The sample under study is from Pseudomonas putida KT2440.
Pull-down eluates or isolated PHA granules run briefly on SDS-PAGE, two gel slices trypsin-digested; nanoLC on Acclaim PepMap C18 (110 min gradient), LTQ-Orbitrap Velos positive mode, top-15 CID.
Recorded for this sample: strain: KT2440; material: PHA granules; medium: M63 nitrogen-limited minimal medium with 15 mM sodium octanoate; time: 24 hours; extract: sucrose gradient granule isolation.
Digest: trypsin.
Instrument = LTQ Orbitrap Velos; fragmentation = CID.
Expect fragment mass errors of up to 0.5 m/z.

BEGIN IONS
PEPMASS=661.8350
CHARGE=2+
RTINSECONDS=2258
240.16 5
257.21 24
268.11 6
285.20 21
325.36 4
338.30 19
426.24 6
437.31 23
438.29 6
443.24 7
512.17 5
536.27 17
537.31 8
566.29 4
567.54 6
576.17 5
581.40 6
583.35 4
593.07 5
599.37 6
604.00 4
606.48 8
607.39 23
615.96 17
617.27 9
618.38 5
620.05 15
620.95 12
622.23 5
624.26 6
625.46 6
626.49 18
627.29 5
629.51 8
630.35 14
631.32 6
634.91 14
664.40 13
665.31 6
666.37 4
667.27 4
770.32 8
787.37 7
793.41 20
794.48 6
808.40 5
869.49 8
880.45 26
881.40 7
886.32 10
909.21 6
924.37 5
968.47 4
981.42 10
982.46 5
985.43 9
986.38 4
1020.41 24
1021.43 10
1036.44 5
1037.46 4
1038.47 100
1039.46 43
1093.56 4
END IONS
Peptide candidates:
* (cam)-NLGTSEGAVVYR - leaning, 65%
* something else - doubtful, 35%
Observed mass: 1321.655 Da
Labelled peaks: 257.21 [a(2)]; 268.11 [b(2)-NH3]; 285.20 [b(2)]; 338.30 [y(2)]; 426.24 [b(4)-NH3]; 437.31 [y(3)]; 438.29 [y(3) iso1]; 443.24 [b(4)]; 512.17 [b(5)-H2O]; 536.27 [y(4)]; 537.31 [y(4) iso1]; 607.39 [y(5)]; 664.40 [y(6)]; 665.31 [y(6) iso1]; 770.32 [b(8)-NH3]; 787.37 [b(8)]; 793.41 [y(7)]; 794.48 [y(7) iso1]; 869.49 [b(9)-NH3]; 880.45 [y(8)]; 881.40 [y(8) iso1]; 886.32 [b(9)]; 968.47 [b(10)-NH3]; 981.42 [y(9)]; 982.46 [y(9) iso1]; 985.43 [b(10)]; 986.38 [b(10) iso1]; 1020.41 [y(10)-H2O]; 1021.43 [y(10)-H2O iso1]; 1038.47 [y(10)]; 1039.46 [y(10) iso1]